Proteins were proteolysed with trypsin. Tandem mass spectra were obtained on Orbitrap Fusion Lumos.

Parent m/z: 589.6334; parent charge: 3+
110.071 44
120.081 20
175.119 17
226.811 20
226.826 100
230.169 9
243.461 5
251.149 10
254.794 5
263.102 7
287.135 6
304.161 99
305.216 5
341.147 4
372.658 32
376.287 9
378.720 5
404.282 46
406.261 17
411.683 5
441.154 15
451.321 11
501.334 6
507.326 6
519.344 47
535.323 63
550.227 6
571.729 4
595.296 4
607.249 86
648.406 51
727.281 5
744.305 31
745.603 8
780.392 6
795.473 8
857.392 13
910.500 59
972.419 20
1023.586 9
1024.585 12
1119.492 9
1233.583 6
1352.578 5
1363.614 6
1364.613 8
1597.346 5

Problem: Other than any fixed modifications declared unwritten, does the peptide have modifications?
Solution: Yes: a TMTpro tag on the N-terminus.

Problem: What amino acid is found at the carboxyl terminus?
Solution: Arginine (R).

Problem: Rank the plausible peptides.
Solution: [+304.2071]-VMLFDLHGMDER [very strong]

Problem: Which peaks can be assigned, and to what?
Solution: {"110.071": "imm H", "120.081": "imm F", "175.119": "y1", "251.149": "LH internal", "263.102": "FD internal", "287.135": "y2-17", "304.161": "y2", "305.216": "intact tag", "372.658": "y6^2", "376.287": "a1", "404.282": "b1", "441.154": "HGMD internal", "507.326": "a2", "535.323": "b2", "550.227": "y4", "607.249": "y5", "648.406": "b3", "727.281": "y6-17", "744.305": "y6", "795.473": "b4", "857.392": "y7", "910.500": "b5", "972.419": "y8", "1023.586": "b6", "1024.585": "b6 13C", "1119.492": "y9", "1363.614": "y11", "1364.613": "y11 13C"}

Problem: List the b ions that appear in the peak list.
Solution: b1, b2, b3, b4, b5 and b6.

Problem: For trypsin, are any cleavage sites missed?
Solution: There are none.